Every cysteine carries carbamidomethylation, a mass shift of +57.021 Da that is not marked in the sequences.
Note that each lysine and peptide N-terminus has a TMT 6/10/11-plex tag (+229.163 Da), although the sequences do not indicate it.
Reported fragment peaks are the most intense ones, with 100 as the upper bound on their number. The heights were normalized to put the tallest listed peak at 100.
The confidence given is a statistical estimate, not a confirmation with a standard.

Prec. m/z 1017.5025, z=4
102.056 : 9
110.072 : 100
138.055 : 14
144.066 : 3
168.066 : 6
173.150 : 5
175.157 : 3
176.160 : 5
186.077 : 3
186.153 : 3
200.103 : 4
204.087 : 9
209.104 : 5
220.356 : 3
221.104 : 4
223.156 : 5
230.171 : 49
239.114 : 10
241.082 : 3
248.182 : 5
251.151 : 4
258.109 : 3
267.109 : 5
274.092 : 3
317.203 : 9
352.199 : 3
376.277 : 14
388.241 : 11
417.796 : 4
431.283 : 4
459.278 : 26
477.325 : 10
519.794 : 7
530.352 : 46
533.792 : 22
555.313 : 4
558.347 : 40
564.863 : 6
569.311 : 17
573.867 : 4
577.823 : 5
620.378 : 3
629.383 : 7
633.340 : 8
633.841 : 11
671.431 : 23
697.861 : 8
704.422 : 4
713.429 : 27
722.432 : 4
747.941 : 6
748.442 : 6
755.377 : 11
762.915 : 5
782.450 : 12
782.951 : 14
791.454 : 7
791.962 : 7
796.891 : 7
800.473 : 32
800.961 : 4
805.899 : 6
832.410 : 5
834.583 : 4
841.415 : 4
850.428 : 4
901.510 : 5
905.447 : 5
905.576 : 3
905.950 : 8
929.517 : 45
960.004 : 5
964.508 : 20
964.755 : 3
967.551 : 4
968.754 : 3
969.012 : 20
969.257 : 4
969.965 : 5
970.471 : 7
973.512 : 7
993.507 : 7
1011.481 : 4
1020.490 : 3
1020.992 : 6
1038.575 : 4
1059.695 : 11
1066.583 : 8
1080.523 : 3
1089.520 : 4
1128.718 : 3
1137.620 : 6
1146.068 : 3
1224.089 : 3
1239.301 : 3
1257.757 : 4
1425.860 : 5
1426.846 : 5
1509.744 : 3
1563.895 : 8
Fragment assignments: y1 +K (376.277) | y2 +T (477.325) | y3 +K (834.583) | y3^2 (417.796) | y5 +PQ (1059.695) | y5^2 (530.352) | b1 +S (317.203) | b2 +A (388.241) | b3 +A (459.278) | b4 +V (558.347) | b5 +L (671.431) | b6 +E (800.473) | b7 +E (929.517) | b8 +H (1066.583) | b8^2 (533.792) | b9 +A (1137.620) | b9^2 (569.311) | b10^2 +Q (633.340) | b11^2 +E (697.861) | b12 +D (1509.744) | b12^2 (755.377) | b13^2 +T (805.899) | b14^2 +A (841.415) | b15^2 +Q (905.447) | b16^2 +E (969.965) | b17^2 +T (1020.490) | y6-H3PO4 (1128.718) | y6-H3PO4^2 (564.863) | y7-H3PO4 (1257.757) | y7-H3PO4^2 (629.383) | y9-H3PO4 (1425.860) | y9-H3PO4^2 (713.429) | b13-H2O^2 (796.891) | b14-H2O^2 (832.410) | b17-H2O^2 (1011.481) | a3 (431.283) | a8 (1038.575) | internal-AQ (200.103) | internal-HA (209.104) | internal-TH-H2O (221.104) | internal-HL-CO (223.156) | internal-TH (239.114) | internal-HL (251.151) | internal-QE (258.109) | internal-EH (267.109) | internal-THL (352.199) | imm. E (102.056) | imm. H (110.072) | cleaved tag (230.171) | b10^2 isotope (633.841) | b15^2 isotope (905.950) | b16^2 isotope (970.471) | b17^2 isotope (1020.992)
Candidate: SAAVLEEHAQEDTAQETHLSS(+79.97)PAES(+79.97)PQKTK, 80% or SAAVLEEHAQEDTAQETHLS(+79.97)SPAES(+79.97)PQKTK, 10% or SAAVLEEHAQEDTAQET(+79.97)HLSSPAES(+79.97)PQKTK, 5%
Same sequence; the site is what is uncertain.
From protein: Ankyrin repeat and sterile alpha motif domain-containing protein 1B (Anks1b, Q8BIZ1) | Residues: 291-320

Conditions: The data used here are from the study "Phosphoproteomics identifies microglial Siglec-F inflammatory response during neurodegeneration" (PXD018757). Sample organism: Mus musculus. Sample conditions: method: TMT labelled, phosphopeptide enrichment, LC-MS/MS. Protease for the digest: trypsin. Fragmentation was carried out by HCD.